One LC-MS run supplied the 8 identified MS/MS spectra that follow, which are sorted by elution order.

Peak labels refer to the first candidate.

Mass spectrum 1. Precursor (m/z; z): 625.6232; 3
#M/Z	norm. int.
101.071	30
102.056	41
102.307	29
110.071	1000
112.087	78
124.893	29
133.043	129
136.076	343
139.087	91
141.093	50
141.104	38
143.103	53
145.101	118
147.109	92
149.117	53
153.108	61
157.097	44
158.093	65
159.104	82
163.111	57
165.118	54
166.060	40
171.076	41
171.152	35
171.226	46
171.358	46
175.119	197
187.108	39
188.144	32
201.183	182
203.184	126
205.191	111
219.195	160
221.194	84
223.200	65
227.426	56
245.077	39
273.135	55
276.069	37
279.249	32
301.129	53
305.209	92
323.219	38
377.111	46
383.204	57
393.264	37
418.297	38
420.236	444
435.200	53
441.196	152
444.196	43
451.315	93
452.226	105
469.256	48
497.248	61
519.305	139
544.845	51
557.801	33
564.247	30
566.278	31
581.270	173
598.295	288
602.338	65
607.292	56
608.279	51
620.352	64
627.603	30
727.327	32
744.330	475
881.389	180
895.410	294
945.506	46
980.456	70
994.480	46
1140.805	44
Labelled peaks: 175.119 is y1, 452.226 is y3, 581.270 is y4, 744.330 is y5, 881.389 is y6, 441.196 is y6²⁺, 980.456 is y7, 420.236 is b1, 519.305 is b2, 620.352 is b3, 895.410 is b5, 994.480 is b6, 566.278 is b7²⁺, 158.093 is y1-NH3, 435.200 is y3-NH3, 564.247 is y4-NH3, 602.338 is b3-H2O, 273.135 is int HY-CO, 301.129 is int HY, 377.111 is int TC[+57.0215]D, 102.056 is imm(E), 110.071 is imm(H), 112.087 is imm(R-NH3), 133.043 is imm(C(cam)), 136.076 is imm(Y), 305.209 is intact tag
Peptide matches:
#1 [+304.2054]-DVTC[+57.0215]DVHYENYR (prob. 99%)
Calculated monoisotopic mass: 1873.8572 Da
Precursor error: -5.0 ppm
Taxon: Capra hircus

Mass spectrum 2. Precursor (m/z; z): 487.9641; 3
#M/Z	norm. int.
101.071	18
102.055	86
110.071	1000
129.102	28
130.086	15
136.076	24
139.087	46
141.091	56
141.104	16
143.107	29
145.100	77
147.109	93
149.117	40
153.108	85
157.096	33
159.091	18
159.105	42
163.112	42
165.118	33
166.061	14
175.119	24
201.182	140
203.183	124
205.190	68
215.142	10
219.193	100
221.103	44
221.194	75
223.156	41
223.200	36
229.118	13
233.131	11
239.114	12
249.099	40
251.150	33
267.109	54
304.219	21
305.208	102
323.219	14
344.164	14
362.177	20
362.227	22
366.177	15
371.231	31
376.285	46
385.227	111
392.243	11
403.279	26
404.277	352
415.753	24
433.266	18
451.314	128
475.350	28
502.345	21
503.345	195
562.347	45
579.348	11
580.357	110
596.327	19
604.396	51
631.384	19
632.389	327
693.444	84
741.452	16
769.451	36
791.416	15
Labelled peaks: 451.314 is y1, 580.357 is y2, 693.444 is y3, 415.753 is y4²⁺, 404.277 is b1, 503.345 is b2, 632.389 is b3, 769.451 is b4, 385.227 is b4²⁺, 562.347 is y2-H2O, 376.285 is a1, 475.350 is a2, 604.396 is a3, 741.452 is a4, 223.156 is int HL-CO, 229.118 is int VE, 239.114 is int EH-CO, 249.099 is int EH-H2O, 251.150 is int HL, 267.109 is int EH, 366.177 is int VEH, 102.055 is imm(E), 110.071 is imm(H), 305.208 is intact tag
Peptide matches:
#1 [+304.2054]-VVEHLEK[+304.2054] (prob. 99%)
Calculated monoisotopic mass: 1460.8812 Da
Precursor error: -7.4 ppm
Taxon: Capra hircus

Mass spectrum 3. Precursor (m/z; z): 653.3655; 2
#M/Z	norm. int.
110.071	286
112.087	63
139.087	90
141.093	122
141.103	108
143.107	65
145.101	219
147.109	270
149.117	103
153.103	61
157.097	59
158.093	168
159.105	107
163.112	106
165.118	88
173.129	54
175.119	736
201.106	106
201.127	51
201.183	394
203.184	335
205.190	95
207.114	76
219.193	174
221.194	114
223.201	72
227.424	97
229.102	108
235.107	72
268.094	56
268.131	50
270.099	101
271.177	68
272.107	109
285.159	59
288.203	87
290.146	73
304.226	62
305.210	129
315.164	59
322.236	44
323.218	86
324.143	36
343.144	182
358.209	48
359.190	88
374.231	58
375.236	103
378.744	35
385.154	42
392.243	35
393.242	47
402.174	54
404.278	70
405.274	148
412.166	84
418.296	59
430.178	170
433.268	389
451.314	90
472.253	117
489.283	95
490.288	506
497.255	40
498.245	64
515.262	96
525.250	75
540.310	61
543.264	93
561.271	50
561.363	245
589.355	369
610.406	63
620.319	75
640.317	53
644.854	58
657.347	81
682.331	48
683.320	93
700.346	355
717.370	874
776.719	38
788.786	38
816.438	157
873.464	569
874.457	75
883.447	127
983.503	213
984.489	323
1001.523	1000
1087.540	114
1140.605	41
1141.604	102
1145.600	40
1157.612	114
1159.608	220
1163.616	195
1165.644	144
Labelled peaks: 175.119 is y1, 288.203 is y2, 375.236 is y3, 489.283 is y4, 620.319 is y5, 717.370 is y6, 359.190 is y6²⁺, 816.438 is y7, 873.464 is y8, 433.268 is b1, 490.288 is b2, 589.355 is b3, 158.093 is y1-NH3, 271.177 is y2-NH3, 358.209 is y3-NH3, 472.253 is y4-NH3, 700.346 is y6-NH3, 405.274 is a1, 561.363 is a3, 644.854 is prec-NH3²⁺, 315.164 is int NSL, 343.144 is int PMN, 430.178 is int PMNS, 543.264 is int PMNSL, 112.087 is imm(R-NH3)
Peptide matches:
#1 [+304.2054]-QGVPMNSLR (prob. 99%)
Calculated monoisotopic mass: 1304.7178 Da
Precursor error: -1.0 ppm

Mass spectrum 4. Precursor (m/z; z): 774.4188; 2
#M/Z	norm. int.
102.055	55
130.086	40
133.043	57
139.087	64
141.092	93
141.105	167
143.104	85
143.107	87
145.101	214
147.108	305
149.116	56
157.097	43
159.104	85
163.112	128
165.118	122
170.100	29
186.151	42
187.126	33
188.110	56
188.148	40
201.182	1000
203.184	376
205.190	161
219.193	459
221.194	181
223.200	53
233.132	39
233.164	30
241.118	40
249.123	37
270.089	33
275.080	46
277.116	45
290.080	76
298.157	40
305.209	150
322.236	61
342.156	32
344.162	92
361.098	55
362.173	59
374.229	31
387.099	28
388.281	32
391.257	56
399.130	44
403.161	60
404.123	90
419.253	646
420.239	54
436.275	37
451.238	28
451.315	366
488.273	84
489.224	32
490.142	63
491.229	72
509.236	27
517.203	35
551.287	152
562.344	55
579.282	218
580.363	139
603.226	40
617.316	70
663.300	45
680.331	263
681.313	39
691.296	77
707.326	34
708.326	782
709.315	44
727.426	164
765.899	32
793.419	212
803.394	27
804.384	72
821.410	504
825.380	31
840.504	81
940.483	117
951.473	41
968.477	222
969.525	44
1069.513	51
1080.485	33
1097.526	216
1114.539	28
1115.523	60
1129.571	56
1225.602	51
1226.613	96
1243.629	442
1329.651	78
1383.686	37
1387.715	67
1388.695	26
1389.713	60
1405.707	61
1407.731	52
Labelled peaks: 451.315 is y1, 580.363 is y2, 727.426 is y3, 840.504 is y4, 1129.571 is y6, 419.253 is b1, 579.282 is b2, 708.326 is b3, 821.410 is b4, 968.477 is b5, 1097.526 is b6, 562.344 is y2-H2O, 691.296 is b3-NH3, 803.394 is b4-H2O, 804.384 is b4-NH3, 1080.485 is b6-NH3, 391.257 is a1, 551.287 is a2, 680.331 is a3, 793.419 is a4, 940.483 is a5, 765.899 is prec-NH3²⁺, 403.161 is int C[+57.0215]EL, 102.055 is imm(E), 133.043 is imm(C(cam)), 305.209 is intact tag
Peptide matches:
#1 [+304.2054]-NC[+57.0215]ELFEK[+304.2054] (prob. 99%)
Calculated monoisotopic mass: 1546.8275 Da
Precursor error: -2.9 ppm

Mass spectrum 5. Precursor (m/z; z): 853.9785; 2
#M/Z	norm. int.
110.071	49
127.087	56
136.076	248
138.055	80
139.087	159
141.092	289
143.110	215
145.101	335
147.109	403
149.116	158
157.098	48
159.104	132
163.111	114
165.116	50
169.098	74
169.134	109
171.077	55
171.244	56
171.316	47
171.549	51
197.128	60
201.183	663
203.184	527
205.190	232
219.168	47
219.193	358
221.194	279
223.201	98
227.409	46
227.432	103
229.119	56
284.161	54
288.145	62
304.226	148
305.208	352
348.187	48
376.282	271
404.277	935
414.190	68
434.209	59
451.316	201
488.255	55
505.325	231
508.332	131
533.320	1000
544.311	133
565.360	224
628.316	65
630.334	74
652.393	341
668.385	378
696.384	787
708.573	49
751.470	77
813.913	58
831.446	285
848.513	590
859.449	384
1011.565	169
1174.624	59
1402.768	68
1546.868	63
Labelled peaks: 451.316 is y1, 508.332 is y2, 565.360 is y3, 652.393 is y4, 751.470 is y5, 848.513 is y6, 1011.565 is y7, 1174.624 is y8, 404.277 is b1, 533.320 is b2, 696.384 is b3, 859.449 is b4, 376.282 is a1, 505.325 is a2, 668.385 is a3, 831.446 is a4, 169.134 is int PV-CO, 197.128 is int PV, 284.161 is int PVS, 136.076 is imm(Y)
Peptide matches:
#1 [+304.2054]-VEYYPVSGGK[+304.2054] (prob. 99%)
Calculated monoisotopic mass: 1705.9500 Da
Precursor error: -4.4 ppm

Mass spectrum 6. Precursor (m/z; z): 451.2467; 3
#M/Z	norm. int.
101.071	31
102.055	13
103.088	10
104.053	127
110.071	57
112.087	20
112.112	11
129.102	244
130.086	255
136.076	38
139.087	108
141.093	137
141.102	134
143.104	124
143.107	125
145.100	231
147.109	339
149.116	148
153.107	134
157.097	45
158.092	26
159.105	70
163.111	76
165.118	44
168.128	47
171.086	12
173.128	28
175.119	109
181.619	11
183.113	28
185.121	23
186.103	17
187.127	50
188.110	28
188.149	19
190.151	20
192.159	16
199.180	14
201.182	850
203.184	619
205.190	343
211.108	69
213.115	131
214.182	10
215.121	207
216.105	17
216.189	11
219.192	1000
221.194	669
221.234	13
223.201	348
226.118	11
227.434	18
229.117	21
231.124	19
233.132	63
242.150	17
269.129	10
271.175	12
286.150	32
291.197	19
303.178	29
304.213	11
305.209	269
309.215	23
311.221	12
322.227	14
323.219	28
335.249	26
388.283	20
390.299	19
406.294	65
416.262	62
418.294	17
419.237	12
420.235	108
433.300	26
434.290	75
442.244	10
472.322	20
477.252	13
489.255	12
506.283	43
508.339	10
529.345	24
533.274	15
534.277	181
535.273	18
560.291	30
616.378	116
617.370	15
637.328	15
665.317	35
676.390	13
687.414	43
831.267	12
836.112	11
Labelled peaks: 175.119 is y1, 303.178 is y2, 416.262 is y3, 529.345 is y4, 616.378 is y5, 687.414 is y6, 420.235 is b1, 534.277 is b2, 665.317 is b3, 158.092 is y1-NH3, 286.150 is y2-NH3, 506.283 is a2, 637.328 is a3, 101.071 is imm(Q), 104.053 is imm(M), 112.087 is imm(R-NH3)
Peptide matches:
#1 [+304.2054]-DNMASLIQR (prob. 90%)
Calculated monoisotopic mass: 1350.7232 Da
Precursor error: -3.7 ppm
Taxon: Capra hircus

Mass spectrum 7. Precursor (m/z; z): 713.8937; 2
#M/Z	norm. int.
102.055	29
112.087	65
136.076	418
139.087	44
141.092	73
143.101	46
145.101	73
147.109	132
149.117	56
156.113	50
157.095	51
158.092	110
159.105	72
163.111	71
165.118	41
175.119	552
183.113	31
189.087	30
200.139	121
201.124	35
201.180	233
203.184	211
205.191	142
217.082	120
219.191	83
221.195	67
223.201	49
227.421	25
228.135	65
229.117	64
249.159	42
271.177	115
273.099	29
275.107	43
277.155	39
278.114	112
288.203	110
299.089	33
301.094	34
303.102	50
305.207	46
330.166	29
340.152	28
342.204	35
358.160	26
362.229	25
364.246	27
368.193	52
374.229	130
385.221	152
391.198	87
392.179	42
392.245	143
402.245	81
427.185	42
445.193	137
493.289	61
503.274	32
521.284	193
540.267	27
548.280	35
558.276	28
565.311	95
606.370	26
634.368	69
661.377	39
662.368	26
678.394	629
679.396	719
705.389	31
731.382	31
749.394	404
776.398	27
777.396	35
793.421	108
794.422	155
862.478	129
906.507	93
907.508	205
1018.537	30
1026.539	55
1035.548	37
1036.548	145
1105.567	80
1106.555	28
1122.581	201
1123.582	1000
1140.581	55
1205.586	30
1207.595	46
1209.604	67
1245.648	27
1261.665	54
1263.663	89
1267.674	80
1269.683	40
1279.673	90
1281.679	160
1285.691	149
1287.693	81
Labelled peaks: 175.119 is y1, 288.203 is y2, 402.245 is y3, 565.311 is y4, 678.394 is y5, 793.421 is y6, 906.507 is y7, 1035.548 is y8, 392.245 is b1, 521.284 is b2, 634.368 is b3, 749.394 is b4, 862.478 is b5, 158.092 is y1-NH3, 271.177 is y2-NH3, 385.221 is y3-NH3, 548.280 is y4-NH3, 776.398 is y6-NH3, 503.274 is b2-H2O, 731.382 is b4-H2O, 364.246 is a1, 493.289 is a2, 606.370 is a3, 705.389 is prec-NH3²⁺, 340.152 is int EID-H2O, 342.204 is int IDL, 358.160 is int EID, 391.198 is int LYN, 392.179 is int DLY, 102.055 is imm(E), 112.087 is imm(R-NH3), 136.076 is imm(Y)
Peptide matches:
#1 [+304.2054]-SEIDLYNIR (prob. 99%)
Calculated monoisotopic mass: 1425.7770 Da
Precursor error: -2.9 ppm

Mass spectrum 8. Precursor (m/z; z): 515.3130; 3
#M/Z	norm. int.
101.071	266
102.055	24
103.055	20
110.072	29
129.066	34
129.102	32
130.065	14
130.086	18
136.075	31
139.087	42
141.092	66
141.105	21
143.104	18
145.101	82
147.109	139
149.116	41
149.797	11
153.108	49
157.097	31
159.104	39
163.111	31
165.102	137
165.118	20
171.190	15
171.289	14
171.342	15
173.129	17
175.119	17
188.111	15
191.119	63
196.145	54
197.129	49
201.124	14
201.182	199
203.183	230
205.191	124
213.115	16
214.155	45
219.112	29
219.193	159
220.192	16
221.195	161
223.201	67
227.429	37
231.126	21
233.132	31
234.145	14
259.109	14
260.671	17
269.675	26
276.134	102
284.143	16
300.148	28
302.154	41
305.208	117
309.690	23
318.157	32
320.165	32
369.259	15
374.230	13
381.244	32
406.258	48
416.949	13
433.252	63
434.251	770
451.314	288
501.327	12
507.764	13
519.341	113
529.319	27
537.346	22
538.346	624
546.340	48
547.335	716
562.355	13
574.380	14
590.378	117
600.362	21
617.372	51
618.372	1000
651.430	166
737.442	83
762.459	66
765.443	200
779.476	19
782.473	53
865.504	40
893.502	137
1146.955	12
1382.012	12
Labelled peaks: 451.314 is y1, 538.346 is y2, 269.675 is y2²⁺, 651.430 is y3, 434.251 is b1, 547.335 is b2, 618.372 is b3, 765.443 is b4, 893.502 is b5, 260.671 is y2-H2O²⁺, 762.459 is y4-NH3, 381.244 is y4-H2O²⁺, 529.319 is b2-H2O, 600.362 is b3-H2O, 406.258 is a1, 519.341 is a2, 590.378 is a3, 737.442 is a4, 865.504 is a5, 173.129 is int IS-CO, 201.124 is int IS, 219.112 is int AF, 276.134 is int FQ, 101.071 is imm(Q), 102.055 is imm(E), 305.208 is intact tag
Peptide matches:
#1 [+304.2054]-ELAFQISK[+304.2054] (prob. 99%)
Calculated monoisotopic mass: 1542.9231 Da
Precursor error: -3.8 ppm

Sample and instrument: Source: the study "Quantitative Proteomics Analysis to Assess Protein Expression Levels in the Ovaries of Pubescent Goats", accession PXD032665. The sample under study is from Capra hircus. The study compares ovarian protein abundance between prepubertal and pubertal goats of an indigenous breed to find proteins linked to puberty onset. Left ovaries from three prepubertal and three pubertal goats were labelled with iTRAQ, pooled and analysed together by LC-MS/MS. Experimental condition: strain: Anhui white goat; material: ovary; itraq mix: prepubertal and pubertal ovaries. Proteins were proteolysed with trypsin. Note that the instrument was Q Exactive HF.